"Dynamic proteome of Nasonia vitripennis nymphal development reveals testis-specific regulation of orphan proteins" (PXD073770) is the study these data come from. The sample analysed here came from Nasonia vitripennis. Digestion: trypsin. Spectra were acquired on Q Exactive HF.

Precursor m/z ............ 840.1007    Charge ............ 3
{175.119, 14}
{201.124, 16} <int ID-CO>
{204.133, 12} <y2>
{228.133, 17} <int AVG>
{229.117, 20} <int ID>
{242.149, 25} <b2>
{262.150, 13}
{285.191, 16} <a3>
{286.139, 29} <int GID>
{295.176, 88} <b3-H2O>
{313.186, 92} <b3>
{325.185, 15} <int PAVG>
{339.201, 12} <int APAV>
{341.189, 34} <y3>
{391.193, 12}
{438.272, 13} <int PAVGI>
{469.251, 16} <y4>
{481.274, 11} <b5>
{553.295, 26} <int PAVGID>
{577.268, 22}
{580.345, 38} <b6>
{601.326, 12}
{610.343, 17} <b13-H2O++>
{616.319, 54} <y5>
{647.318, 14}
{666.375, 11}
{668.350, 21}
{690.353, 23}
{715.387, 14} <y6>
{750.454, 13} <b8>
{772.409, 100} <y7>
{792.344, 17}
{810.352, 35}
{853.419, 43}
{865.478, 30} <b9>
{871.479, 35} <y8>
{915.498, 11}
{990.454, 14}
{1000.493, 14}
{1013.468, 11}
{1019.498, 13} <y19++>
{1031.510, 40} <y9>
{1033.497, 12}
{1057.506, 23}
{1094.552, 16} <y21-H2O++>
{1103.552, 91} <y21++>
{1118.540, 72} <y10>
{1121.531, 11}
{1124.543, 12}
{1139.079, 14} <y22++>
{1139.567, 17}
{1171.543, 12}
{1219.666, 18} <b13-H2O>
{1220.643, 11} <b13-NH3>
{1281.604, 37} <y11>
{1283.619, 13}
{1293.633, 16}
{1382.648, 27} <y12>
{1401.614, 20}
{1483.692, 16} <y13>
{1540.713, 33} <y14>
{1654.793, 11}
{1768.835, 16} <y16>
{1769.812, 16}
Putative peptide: [Acetyl]-AKAPAVGIDLGTTYSC[Carbamidomethyl]VGVFQHGK [high]
Mods: acetylation on the N-terminus and carbamidomethylation on C16
Mass error: +4.6 ppm
Bond coverage: 19 of 23
Protein: Heat shock 70 kDa protein cognate 4 (100114493, A0A7M6UWG2)
Protein positions: 2-25
Species: Nasonia vitripennis
Observed mass: 2517.280 Da
Stretches of unproven order: A1-K2, P4-A5, G7-I8, G23-K24